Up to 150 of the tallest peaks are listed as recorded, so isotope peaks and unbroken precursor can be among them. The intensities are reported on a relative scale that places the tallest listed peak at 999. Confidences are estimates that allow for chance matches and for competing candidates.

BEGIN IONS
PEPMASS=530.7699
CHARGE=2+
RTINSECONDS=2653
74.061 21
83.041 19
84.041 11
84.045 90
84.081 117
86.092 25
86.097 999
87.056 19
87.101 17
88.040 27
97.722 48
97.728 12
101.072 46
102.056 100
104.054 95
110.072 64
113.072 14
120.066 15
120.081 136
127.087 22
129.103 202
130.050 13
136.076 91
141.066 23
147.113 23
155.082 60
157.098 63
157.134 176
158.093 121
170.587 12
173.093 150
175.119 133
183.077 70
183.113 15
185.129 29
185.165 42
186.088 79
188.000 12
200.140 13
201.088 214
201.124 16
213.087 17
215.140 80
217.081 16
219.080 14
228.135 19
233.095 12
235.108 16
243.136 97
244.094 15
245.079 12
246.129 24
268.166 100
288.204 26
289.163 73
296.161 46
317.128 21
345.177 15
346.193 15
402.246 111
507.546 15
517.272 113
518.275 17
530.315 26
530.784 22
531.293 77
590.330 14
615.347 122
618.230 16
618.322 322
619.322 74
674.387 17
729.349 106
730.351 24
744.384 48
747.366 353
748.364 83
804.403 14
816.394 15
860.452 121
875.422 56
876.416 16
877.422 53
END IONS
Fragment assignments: 175.119 y1 +R; 289.163 y2 +N; 402.246 y3 +I; 517.272 y4 +D; 618.322 y5 +T; 747.366 y6 +E; 860.452 y7 +I; 201.088 b2 +EA; 158.093 y1-NH3; 729.349 y6-H2O; 183.077 b2-H2O; 296.161 b3-H2O; 102.056 a1; 173.093 a2; 157.134 internal AI-CO; 185.129 internal AI; 200.140 internal IN-CO; 215.140 internal IE-CO; 217.081 internal TD; 228.135 internal IN; 243.136 internal IE; 74.061 immonium T; 84.045 immonium E-H2O; 86.097 immonium L/I; 87.056 immonium N; 88.040 immonium D; 87.101 immonium L/I M+1; 518.275 y4 M+1; 619.322 y5 M+1; 730.351 y6-H2O M+1; 748.364 y6 M+1
Shortlist:
#1 EAIETDINR | 0.99
Modifications: none; Molecular formula: C43H73N13O18; Theoretical neutral mass: 1059.5197 Da; Share of listed intensity explained: 65%; From protein: vesicle-fusing ATPase (NEMVEDRAFT_v1g190325, A7SJ61); Precursor neutral mass: 1059.525 Da; Residues the ladder does not order: E1-A2

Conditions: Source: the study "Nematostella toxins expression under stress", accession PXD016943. The origin of the sample is Nematostella vectensis. Experimental condition: material: whole polyps (3 females pooled); strain: North Carolina population; treatment: control (20 °C, normal conditions). Proteins were proteolysed with trypsin. Fragmentation: HCD; instrument: Q Exactive.